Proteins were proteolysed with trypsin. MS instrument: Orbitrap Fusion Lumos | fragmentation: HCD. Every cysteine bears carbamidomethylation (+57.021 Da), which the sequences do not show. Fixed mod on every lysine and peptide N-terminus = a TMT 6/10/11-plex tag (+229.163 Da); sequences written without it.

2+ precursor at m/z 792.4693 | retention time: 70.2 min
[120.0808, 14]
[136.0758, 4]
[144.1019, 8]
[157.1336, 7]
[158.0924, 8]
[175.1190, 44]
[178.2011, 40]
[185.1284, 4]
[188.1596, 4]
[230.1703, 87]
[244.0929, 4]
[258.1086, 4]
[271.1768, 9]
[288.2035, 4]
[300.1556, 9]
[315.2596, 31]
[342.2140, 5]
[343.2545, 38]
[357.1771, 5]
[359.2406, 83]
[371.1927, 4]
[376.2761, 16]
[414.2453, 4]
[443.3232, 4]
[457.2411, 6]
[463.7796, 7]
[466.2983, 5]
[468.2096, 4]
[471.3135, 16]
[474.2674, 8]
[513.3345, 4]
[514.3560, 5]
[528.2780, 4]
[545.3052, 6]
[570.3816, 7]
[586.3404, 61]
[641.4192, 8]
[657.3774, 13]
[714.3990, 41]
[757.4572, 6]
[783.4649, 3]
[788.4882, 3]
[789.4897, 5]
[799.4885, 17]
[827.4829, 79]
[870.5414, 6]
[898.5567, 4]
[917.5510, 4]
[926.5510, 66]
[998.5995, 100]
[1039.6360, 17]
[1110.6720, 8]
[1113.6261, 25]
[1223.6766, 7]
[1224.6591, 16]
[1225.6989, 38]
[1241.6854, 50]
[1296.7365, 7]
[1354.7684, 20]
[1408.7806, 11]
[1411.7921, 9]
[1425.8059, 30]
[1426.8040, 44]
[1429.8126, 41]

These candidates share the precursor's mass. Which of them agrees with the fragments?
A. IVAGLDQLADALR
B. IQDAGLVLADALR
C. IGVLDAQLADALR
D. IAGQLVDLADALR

Pick B, IQDAGLVLADALR.

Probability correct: 0.99
What each peak is: {"157.1336": "int LA-CO", "158.0924": "y1-NH3", "175.1190": "y1", "185.1284": "int LA", "230.1703": "intact tag", "244.0929": "int QD", "258.1086": "int ADA", "271.1768": "y2-NH3", "288.2035": "y2", "300.1556": "int LAD", "315.2596": "a1", "342.2140": "y3-NH3", "343.2545": "b1", "357.1771": "int DAGL", "359.2406": "y3", "371.1927": "int LADA", "443.3232": "a2", "457.2411": "y4-NH3", "471.3135": "b2", "474.2674": "y4", "528.2780": "y5-NH3", "545.3052": "y5", "586.3404": "b3", "657.3774": "b4", "714.3990": "b5", "757.4572": "y7", "783.4649": "p-H2O++", "799.4885": "a6", "827.4829": "b6", "870.5414": "y8", "898.5567": "a7", "926.5510": "b7", "998.5995": "y10", "1039.6360": "b8", "1110.6720": "b9", "1113.6261": "y11", "1223.6766": "y12-H2O", "1224.6591": "y12-NH3", "1225.6989": "b10", "1241.6854": "y12", "1296.7365": "b11"}